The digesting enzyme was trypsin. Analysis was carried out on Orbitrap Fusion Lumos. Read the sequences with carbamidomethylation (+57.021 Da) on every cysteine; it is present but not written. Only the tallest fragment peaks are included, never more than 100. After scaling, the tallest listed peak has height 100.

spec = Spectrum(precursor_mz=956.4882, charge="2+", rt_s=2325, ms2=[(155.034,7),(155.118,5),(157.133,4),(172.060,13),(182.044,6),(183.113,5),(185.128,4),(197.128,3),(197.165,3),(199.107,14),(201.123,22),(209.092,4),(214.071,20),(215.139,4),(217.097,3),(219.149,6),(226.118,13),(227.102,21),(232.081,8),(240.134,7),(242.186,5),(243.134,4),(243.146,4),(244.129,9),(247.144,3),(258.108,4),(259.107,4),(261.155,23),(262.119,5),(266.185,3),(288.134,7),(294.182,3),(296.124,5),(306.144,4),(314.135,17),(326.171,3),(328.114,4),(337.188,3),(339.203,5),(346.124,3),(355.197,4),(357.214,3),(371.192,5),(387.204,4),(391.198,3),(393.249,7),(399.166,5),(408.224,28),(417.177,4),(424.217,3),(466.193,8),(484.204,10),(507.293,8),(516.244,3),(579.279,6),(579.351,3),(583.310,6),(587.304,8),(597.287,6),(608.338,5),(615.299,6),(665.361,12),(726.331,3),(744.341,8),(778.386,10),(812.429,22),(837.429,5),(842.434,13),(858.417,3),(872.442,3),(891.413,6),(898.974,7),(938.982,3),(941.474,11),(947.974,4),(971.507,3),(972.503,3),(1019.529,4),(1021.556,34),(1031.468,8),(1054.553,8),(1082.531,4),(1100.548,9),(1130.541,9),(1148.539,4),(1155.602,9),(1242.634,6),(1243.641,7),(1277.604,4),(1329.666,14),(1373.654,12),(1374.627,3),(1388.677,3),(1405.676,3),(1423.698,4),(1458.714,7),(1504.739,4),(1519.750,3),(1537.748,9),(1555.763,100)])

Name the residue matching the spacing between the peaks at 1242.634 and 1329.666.
The observed gap, 87.032, agrees with the residue mass of serine (S), 87.032.

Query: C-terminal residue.
The residue is lysine (K).

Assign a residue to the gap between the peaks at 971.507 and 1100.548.
The observed gap, 129.041, agrees with the residue mass of glutamate (E), 129.043.

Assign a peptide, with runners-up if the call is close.
DLKPESSTLEFGTVFNK
Match confidence: near certain, 99%

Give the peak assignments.
197.128 [TL-H2O internal], 199.107 [PE-CO internal], 201.123 [a2], 209.092 [PE-H2O internal], 215.139 [TL internal], 219.149 [VF-CO internal], 227.102 [PE internal], 242.186 [LK internal], 243.134 [LE internal], 243.146 [y2-H2O], 244.129 [y2-NH3], 247.144 [VF internal], 261.155 [y2], 262.119 [FN internal], 288.134 [FGT-H2O internal], 296.124 [PES-H2O internal], 306.144 [FGT internal], 314.135 [PES internal], 337.188 [KPE-H2O internal], 339.203 [b3-H2O], 355.197 [KPE internal], 357.214 [b3], 391.198 [y3-NH3], 408.224 [y3], 507.293 [y4], 583.310 [b5], 608.338 [y5], 615.299 [b11-H2O(2+)], 665.361 [y6], 778.386 [y14(2+)], 812.429 [y7], 842.434 [y15(2+)], 858.417 [b8], 898.974 [y16(2+)], 941.474 [y8], 947.974 [prec-NH3(2+)], 971.507 [b9], 972.503 [b9 iso1], 1054.553 [y9], 1082.531 [b10-H2O], 1100.548 [b10], 1155.602 [y10], 1242.634 [y11], 1243.641 [y11 iso1], 1329.666 [y12], 1405.676 [b13], 1458.714 [y13], 1504.739 [b14], 1537.748 [y14-H2O], 1555.763 [y14]

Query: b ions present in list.
b3, b5, b8, b9, b10, b13 and b14.

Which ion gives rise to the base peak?
The ion y14 accounts for m/z 1555.763: the last 14 residues (PESSTLEFGTVFNK), charge 1+.